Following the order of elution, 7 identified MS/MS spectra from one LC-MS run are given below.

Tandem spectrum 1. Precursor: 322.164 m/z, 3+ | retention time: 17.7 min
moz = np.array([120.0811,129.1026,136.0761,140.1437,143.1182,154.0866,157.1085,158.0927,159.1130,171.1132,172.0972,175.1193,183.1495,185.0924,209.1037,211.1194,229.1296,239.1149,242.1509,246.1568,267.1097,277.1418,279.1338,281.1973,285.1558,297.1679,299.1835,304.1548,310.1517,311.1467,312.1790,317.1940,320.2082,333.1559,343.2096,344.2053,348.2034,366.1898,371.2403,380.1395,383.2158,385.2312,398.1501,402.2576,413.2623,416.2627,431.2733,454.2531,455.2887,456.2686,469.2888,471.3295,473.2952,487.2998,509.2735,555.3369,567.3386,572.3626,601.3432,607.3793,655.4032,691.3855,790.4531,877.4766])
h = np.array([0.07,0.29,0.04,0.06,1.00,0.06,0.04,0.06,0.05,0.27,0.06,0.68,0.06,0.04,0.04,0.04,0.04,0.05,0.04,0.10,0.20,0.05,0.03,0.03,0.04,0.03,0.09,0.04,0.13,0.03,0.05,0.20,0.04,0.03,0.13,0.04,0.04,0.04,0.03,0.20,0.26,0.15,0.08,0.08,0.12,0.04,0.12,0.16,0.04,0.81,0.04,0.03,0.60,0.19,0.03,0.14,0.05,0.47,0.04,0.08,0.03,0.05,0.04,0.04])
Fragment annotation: y2 at 246.1568, y3 at 383.2158, y4 at 454.2531, y5 at 567.3386, b2 at 267.1097, b3 at 398.1501, y2-NH3 at 229.1296, y3-NH3 at 366.1898, b3-H2O at 380.1395, a2 at 239.1149
Best match: HEMLAHRA - probable
Bond coverage: 5 of 7
Species: Homo sapiens
Residues the ladder does not order: H1-E2, R7-A8

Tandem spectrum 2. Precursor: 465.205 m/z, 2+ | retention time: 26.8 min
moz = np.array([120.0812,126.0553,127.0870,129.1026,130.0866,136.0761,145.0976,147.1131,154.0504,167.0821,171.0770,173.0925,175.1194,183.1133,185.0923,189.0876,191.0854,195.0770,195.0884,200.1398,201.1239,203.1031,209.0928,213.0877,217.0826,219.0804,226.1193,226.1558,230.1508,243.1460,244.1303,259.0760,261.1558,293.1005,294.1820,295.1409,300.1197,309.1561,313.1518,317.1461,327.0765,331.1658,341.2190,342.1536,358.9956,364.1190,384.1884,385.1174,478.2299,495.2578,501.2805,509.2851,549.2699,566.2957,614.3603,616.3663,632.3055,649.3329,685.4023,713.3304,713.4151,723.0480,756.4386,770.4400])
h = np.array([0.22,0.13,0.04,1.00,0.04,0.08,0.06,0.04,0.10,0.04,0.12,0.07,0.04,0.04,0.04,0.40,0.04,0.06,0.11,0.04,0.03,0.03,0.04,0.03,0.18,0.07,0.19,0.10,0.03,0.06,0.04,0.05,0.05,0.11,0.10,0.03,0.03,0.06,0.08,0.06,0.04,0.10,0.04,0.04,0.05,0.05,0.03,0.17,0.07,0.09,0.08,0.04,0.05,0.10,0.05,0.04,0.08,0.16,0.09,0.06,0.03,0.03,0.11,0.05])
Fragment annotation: y2 at 294.1820, y4 at 495.2578, y5 at 566.2957, y6 at 713.3304, b2 at 217.0826, b3 at 364.1190, y4-NH3 at 478.2299, y5-NH3 at 549.2699, y6-CH4SO at 649.3329, b3-CH4SO at 300.1197, a2 at 189.0876, imm(F) at 120.0812
Best match: SEM[Oxidation]ASNKF - secure
Bond coverage: 4 of 7
Residues the ladder does not order: S1-E2, S5-N6, K7-F8
Further peaks fit a co-eluting peptide: TAAAIGATPR, 2+, precursor 464.76. Ions: b2 at 173.0925, y1 at 175.1194, b3 at 244.1303, y5 at 501.2805, y6 at 614.3603, y7 at 685.4023, y8 at 756.4386

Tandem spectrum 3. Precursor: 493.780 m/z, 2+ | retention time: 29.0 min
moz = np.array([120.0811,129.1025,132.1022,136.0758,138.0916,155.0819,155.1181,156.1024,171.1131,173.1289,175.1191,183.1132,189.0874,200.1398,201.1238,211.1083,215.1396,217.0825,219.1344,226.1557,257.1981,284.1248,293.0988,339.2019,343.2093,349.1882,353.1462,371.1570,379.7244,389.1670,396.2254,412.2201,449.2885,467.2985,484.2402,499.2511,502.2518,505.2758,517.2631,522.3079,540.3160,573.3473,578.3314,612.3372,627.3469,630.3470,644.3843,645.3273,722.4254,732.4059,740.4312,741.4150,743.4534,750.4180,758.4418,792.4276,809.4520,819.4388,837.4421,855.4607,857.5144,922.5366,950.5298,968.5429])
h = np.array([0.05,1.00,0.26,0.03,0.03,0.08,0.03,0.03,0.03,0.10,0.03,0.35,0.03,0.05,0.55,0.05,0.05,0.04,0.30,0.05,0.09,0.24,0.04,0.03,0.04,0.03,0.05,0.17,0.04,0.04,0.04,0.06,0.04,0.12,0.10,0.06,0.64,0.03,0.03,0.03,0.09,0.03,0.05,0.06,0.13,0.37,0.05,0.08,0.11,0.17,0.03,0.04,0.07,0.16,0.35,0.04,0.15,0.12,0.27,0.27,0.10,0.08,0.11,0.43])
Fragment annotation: y1 at 132.1022, y2 at 219.1344, y5 at 502.2518, y6 at 630.3470, y7 at 758.4418, y7++ at 379.7244, y8 at 857.5144, b8 at 855.4607, y5-H2O at 484.2402, y6-H2O at 612.3372, y7-H2O at 740.4312, y7-NH3 at 741.4150, b2-H2O at 211.1083, b3-H2O at 339.2019, b4-H2O at 467.2985, b7-H2O at 750.4180, b8-H2O at 837.4421, a2 at 201.1238, int. PG at 155.0819, int. ES-CO at 189.0874, int. ES at 217.0825, int. KP at 226.1557, int. KK at 257.1981, int. PGE at 284.1248, int. PGES at 371.1570, int. KPGE at 412.2201
Best match: EVKKPGESL - secure
Bond coverage: 6 of 8
Residues the ladder does not order: P5-E7

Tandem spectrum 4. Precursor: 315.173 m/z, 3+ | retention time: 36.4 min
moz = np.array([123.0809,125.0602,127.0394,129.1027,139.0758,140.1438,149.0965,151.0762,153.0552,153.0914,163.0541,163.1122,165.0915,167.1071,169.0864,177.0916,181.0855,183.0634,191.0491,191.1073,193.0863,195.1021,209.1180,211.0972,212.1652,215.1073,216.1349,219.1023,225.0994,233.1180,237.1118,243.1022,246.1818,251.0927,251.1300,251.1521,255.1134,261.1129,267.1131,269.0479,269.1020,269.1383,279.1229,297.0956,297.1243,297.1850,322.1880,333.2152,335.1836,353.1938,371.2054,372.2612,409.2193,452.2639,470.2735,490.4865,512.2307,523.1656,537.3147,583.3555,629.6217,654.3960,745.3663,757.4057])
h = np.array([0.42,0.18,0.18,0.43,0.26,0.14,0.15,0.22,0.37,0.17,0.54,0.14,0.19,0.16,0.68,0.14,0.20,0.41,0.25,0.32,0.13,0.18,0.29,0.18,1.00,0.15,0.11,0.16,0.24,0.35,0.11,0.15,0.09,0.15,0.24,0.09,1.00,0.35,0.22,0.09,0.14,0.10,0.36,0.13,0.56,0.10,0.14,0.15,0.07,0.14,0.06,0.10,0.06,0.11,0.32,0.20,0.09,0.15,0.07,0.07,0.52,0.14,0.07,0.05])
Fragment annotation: y2 at 246.1818, y3 at 333.2152, y4 at 470.2735, y5 at 583.3555, y6 at 654.3960, y7 at 757.4057, y4-H2O at 452.2639
Best match: VSCAIHSKV - probable
Bond coverage: 6 of 8
Residues the ladder does not order: V1-S2, K8-V9

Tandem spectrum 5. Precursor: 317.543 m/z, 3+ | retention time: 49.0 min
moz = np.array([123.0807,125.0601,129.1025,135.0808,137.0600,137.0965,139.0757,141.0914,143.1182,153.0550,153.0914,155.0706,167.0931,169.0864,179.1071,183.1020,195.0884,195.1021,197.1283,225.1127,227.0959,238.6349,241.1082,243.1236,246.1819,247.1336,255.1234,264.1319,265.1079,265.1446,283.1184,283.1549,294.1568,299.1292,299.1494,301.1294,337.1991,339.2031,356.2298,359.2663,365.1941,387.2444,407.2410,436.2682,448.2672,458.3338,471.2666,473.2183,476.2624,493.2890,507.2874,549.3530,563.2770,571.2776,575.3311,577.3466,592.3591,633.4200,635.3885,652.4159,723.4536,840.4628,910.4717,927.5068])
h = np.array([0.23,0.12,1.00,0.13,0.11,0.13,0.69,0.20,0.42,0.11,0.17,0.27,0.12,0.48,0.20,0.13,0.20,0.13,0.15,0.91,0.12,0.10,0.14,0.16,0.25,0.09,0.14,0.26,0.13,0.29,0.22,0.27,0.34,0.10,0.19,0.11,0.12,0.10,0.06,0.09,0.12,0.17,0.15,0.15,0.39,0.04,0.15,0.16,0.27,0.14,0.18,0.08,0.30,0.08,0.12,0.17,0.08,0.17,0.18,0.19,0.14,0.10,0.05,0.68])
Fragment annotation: y2 at 246.1819, y3 at 359.2663, y4 at 458.3338, y6 at 652.4159, b4 at 356.2298, b5 at 493.2890, b6 at 592.3591, y6-NH3 at 635.3885, b4-NH3 at 339.2031, b5-NH3 at 476.2624, b5-NH3++ at 238.6349, b6-NH3 at 575.3311
Best match: KGIGHVIKV - probable
Bond coverage: 5 of 8
Species: Homo sapiens
Residues the ladder does not order: K1-I3, K8-V9

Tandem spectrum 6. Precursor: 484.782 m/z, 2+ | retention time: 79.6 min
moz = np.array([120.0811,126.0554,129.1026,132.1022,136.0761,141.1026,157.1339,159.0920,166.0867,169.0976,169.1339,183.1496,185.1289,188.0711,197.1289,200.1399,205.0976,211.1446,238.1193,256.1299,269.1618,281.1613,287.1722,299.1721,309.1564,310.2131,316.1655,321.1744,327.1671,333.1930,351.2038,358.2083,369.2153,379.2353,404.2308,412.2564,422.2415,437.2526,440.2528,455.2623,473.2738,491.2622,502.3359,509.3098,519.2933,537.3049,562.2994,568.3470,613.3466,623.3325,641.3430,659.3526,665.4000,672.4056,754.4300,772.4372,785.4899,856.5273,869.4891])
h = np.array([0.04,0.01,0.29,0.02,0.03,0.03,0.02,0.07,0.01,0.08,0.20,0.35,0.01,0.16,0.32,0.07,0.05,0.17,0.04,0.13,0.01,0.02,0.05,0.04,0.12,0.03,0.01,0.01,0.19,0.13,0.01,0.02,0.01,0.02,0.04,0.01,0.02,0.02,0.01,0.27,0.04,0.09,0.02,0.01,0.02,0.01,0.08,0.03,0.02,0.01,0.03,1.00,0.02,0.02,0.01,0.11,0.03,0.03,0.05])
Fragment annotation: y1 at 205.0976, y2 at 333.1930, y3 at 404.2308, y4 at 491.2622, y5 at 562.2994, y6 at 659.3526, y7 at 772.4372, y8 at 869.4891, b2 at 197.1289, b3 at 310.2131, y2-NH3 at 316.1655, y6-H2O at 641.3430, y6-H2O++ at 321.1744, y7-H2O at 754.4300, a2 at 169.1339, int. PA-CO at 141.1026, int. PA at 169.0976, int. PL-CO at 183.1496, int. AK at 200.1399, int. PL at 211.1446, int. PAS-H2O at 238.1193, int. PAS at 256.1299, int. SAK-H2O at 269.1618, int. SAK at 287.1722, int. PASA at 327.1671, int. ASAK at 358.2083, int. LPAS at 369.2153, int. PLPA at 379.2353, int. PASAK at 455.2623, int. PLPASA at 537.3049, imm(W) at 159.0920
Best match: VPLPASAKW - secure
Bond coverage: 8 of 8
Species: Homo sapiens
Residues the ladder does not order: none

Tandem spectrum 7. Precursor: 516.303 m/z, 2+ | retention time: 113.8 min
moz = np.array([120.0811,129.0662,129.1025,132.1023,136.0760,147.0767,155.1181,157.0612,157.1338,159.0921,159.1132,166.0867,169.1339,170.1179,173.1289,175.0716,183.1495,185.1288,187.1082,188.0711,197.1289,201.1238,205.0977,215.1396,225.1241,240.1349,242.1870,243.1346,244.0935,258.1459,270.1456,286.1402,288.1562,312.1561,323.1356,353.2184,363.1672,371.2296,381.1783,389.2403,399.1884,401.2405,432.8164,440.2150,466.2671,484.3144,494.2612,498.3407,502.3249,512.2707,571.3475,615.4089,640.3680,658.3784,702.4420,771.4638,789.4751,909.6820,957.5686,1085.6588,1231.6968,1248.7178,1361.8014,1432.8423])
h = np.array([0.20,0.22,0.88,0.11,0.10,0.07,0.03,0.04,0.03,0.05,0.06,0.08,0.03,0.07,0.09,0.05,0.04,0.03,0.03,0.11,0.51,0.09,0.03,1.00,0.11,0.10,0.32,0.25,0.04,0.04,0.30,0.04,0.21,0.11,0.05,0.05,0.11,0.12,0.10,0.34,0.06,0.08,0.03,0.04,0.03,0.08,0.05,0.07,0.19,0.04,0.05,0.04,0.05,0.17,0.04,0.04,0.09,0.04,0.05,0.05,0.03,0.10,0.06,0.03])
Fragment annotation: y1 at 132.1023, y3 at 389.2403, y4 at 502.3249, y5 at 615.4089, y6 at 702.4420, y7 at 789.4751, b2 at 243.1346, b7 at 771.4638, y3-H2O at 371.2296, y4-H2O at 484.3144, b2-H2O at 225.1241, b3-H2O at 312.1561, b4-H2O at 399.1884, b5-H2O at 512.2707, a2 at 215.1396, int. ISS-H2O at 270.1456, int. ISS at 288.1562, int. ISSI at 401.2405
Best match: EISSILKEL - secure
Bond coverage: 7 of 8
Species: Homo sapiens
Residues the ladder does not order: E1-I2

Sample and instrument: Source organism: Homo sapiens. Conditions of this sample: material: lung tumor tissue; clinical group: non-small cell lung carcinoma; extract: MHC class I immunoprecipitation (W6/32), eluted peptides. No protease was added before measurement. The spectra were recorded on orbitrap.